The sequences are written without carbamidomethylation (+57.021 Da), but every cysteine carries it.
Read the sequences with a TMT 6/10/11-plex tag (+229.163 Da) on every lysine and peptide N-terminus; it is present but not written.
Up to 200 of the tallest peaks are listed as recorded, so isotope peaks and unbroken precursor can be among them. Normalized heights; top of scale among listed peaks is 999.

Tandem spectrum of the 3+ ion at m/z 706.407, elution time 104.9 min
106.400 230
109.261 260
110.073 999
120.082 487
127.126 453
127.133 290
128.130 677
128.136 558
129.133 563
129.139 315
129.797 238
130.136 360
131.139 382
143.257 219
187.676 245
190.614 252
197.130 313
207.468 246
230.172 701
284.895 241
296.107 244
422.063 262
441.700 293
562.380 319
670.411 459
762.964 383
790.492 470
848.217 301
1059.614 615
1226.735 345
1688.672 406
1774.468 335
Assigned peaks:
562.380: y(3) +VSK
790.492: y(5) +LD
670.411: b(4)
1059.614: b(7) +IFE
110.073: imm. H
120.082: imm. F
230.172: whole tag
127.126: reporter ion
127.133: reporter ion
128.130: reporter ion
128.136: reporter ion
129.133: reporter ion
129.139: reporter ion
130.136: reporter ion
131.139: reporter ion
Rank 1: ALQQIFEHMLDVSK
Certainty: 0.90
Other contenders: none close
Modified residues: only the fixed ones
Formula: C90[13C]8H159N21[15N]2O26S
Calculated mass: 2116.1756 Da
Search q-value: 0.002
Neutral mass: 2116.199 Da
Residues whose order the peaks leave open: A1-Q4, I5-E7, H8-M9, L10-D11, V12-K14

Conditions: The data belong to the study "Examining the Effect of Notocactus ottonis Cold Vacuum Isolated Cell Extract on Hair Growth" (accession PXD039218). Conditions of this sample: organism: Mus musculus; material: skin; treatment: vehicle (propylene glycol, ethanol, water); time: 1 week; fraction: 4. Protein digestion was performed with trypsin. Run on Q Exactive, fragmented with HCD.